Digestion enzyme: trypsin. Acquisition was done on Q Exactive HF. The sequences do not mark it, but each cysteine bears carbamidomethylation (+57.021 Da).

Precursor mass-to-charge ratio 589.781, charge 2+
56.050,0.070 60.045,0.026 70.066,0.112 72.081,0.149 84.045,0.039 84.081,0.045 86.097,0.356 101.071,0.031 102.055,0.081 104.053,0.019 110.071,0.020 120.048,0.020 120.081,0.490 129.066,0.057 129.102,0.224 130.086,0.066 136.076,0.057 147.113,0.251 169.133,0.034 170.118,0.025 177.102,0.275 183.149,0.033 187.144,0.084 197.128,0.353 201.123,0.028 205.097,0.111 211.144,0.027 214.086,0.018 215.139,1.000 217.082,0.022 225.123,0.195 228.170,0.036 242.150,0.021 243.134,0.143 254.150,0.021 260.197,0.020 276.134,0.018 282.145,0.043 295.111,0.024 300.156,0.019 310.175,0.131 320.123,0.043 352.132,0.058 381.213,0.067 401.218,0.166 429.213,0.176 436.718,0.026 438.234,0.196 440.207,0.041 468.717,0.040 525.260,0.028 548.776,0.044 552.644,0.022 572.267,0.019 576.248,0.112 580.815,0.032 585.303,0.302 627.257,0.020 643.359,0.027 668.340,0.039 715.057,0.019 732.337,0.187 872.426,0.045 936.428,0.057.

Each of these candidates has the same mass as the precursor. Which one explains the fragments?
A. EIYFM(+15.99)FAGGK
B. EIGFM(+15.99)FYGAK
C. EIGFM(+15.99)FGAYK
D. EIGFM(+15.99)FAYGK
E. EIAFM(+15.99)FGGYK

Best fit: C
Matched b and y fragment ions: 5 for A, 10 for B, 12 for C, 10 for D and 6 for E.

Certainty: very high, 99%
Ion assignments:
84.045 → immonium E-H2O
84.081 → immonium K-NH3
86.097 → immonium L/I
101.071 → int(GA-CO)
102.055 → a1
104.053 → immonium M
120.081 → immonium F
129.066 → int(GA)
129.102 → y1-H2O
130.086 → y1-NH3
136.076 → immonium Y
147.113 → y1
177.102 → int(GF-CO)
205.097 → int(GF)
215.139 → a2
225.123 → b2-H2O
243.134 → b2
276.134 → int(FGA)
282.145 → b3-H2O
295.111 → int(FM(+15.99))
300.156 → b3
310.175 → y2
352.132 → int(GFM(+15.99))
381.213 → y3
429.213 → b4-H2O
436.718 → y8-CH4SO++
438.234 → y4
440.207 → y7++
468.717 → y8++
525.260 → y9++
576.248 → b5-H2O
585.303 → y5
668.340 → y6-CH4SO
732.337 → y6
872.426 → y8-CH4SO
936.428 → y8